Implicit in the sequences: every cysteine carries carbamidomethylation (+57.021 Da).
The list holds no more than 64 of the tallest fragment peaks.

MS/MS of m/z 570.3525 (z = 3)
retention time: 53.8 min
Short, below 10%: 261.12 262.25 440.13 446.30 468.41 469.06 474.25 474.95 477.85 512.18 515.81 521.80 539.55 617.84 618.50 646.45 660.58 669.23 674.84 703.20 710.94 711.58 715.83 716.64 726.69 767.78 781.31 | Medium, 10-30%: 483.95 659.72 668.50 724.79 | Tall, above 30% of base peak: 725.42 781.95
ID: IVRKAITRPAQTILE, 0.90
Mods: none
Error: -0.2 ppm
Intensity explained: 67%
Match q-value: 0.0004
Species: Schizosaccharomyces pombe
Observed mass: 1708.036 Da
Fragment matches:
ion	m/z
y2	261.12
b11 2+	617.84
b12 2+	668.50
b13 2+	725.42
b13 3+	483.95
b14 2+	781.95
b12-H2O 2+	659.72

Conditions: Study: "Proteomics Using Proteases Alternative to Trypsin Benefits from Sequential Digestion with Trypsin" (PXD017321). The sample was obtained from Schizosaccharomyces pombe OY26. The study compares proteases alternative to trypsin (elastase, AspN, GluC, chymotrypsin, proteinase K), alone or in sequential digestion with trypsin, for protein identification and sequence coverage in fission yeast whole cell lysates. The runs deposited here are replicate digests of one lysate with AspN or GluC. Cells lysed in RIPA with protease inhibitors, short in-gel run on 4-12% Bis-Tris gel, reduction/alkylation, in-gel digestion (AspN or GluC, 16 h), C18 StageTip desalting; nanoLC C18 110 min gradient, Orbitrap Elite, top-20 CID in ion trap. Digestion was done with Glu-C. Acquisition details: instrument LTQ Orbitrap Elite, fragmentation CID. Fragment masses are of low resolution, good to about 0.5 m/z.